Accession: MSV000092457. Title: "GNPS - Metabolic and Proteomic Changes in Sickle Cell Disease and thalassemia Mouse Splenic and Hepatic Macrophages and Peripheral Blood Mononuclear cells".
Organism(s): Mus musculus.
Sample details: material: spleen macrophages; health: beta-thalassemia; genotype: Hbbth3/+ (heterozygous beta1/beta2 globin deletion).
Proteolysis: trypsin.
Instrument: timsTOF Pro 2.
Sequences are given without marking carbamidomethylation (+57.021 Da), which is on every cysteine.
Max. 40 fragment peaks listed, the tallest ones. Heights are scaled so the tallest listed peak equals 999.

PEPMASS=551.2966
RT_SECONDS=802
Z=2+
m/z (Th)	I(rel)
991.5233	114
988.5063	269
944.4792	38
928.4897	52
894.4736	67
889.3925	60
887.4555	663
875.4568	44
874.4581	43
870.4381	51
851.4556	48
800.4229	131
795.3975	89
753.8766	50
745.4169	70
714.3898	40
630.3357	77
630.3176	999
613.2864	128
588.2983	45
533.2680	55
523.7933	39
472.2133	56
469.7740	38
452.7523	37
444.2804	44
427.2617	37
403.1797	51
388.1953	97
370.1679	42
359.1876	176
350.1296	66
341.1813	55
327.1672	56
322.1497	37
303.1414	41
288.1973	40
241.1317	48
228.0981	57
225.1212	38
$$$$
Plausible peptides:
* ITSGIPQTER [99%]
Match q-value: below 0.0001 | Protein: SAP domain-containing ribonucleoprotein (Sarnp, Q9D1J3) | Position in protein: 93-102 | Protein's organism: Mus musculus | Observed mass: 1100.579 Da
Fragment matches: 327.1672 internal PQT, 341.1813 b4-H2O, 359.1876 b4, 533.2680 y4, 613.2864 y5-NH3, 630.3176 y5, 800.4229 y7, 870.4381 y8-NH3, 887.4555 y8, 988.5063 y9